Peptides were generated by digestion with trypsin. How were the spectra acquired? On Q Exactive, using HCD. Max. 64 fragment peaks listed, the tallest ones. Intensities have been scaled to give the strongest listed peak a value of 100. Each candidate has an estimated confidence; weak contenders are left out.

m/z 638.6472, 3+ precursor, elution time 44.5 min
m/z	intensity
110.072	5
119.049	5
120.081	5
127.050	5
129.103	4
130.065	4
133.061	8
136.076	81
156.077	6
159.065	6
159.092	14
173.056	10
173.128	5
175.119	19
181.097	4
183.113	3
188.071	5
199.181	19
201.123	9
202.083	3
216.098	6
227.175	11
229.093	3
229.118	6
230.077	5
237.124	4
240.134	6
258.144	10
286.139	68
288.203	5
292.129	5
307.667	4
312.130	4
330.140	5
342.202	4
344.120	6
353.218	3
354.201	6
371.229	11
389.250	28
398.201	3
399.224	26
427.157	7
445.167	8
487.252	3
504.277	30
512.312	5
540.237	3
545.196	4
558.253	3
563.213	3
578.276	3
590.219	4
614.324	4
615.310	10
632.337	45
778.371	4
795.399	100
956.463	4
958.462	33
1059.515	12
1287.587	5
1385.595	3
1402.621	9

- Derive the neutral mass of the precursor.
  Mass (neutral) 1912.920 Da, computed as (m/z − 1.00728) × 3.

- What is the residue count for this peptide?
  17 amino acid residues.

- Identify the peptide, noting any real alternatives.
  GDILIDGGNTYYQDTIR
Confidence: 99%
Alternatives: none found

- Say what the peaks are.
  - 136.076: immonium Y
- 173.056: b2
- 175.119: y1
- 199.181: int. IL-CO
- 201.123: int. DI-CO
- 216.098: int. NT
- 227.175: int. IL
- 229.093: int. GGN
- 229.118: int. DI
- 230.077: int. DGG
- 258.144: a3
- 286.139: b3
- 288.203: y2
- 292.129: int. YQ
- 307.667: y5-H2O(2+)
- 330.140: int. GGNT
- 342.202: int. DIL
- 344.120: int. DGGN
- 371.229: a4
- 389.250: y3
- 398.201: y6(2+)
- 399.224: b4
- 487.252: y4-NH3
- 504.277: y4
- 512.312: b5
- 578.276: y9-H2O(2+)
- 614.324: y5-H2O
- 615.310: y5-NH3
- 632.337: y5
- 778.371: y6-NH3
- 795.399: y6
- 956.463: b10
- 958.462: y7
- 1059.515: y8
- 1287.587: y11
- 1385.595: y12-NH3
- 1402.621: y12

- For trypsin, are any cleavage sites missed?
  Zero.